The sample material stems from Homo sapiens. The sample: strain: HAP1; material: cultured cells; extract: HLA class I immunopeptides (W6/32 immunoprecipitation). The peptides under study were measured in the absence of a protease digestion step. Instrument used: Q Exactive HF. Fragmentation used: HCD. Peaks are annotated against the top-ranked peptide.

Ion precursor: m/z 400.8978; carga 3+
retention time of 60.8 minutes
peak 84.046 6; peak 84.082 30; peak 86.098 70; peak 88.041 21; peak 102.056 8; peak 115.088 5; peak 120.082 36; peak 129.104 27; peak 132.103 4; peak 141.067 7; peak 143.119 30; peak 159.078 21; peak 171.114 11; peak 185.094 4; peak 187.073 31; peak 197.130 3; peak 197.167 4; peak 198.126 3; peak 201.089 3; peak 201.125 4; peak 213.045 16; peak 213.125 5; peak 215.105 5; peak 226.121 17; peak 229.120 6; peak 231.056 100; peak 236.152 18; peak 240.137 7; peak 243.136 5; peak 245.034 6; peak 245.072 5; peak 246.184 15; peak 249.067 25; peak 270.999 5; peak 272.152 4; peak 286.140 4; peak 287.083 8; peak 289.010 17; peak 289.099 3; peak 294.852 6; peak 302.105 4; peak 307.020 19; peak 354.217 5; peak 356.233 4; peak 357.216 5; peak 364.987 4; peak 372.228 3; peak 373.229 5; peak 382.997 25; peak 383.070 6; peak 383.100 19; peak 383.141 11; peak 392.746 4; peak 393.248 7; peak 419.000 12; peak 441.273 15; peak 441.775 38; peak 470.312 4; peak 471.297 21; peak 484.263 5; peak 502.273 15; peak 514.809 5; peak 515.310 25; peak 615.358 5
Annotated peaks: 86.098 [imm. L/I], 84.082 [imm. K-NH3], 471.297 [y4], 88.041 [imm. D], 236.152 [y4(2+)], 246.184 [y2], 502.273 [b4], 102.056 [imm. E], 84.046 [imm. E-H2O], 484.263 [b4-H2O], 357.216 [y3-NH3], 373.229 [b3], 615.358 [b5], 356.233 [y3-H2O]
Leading candidate: KMLEIDPQKV
Confidence: almost certain
Formula: C53H93N13O16S
Calculated monoisotopic mass: 1199.6584 Da
Error: +11.0 ppm
Explained intensity: 26%
Protein: Acetyl-CoA acetyltransferase, mitochondrial (ACAT1, P24752)
Location: 365-374
Order taken from the database: K1-L3, P7-Q8, K9-V10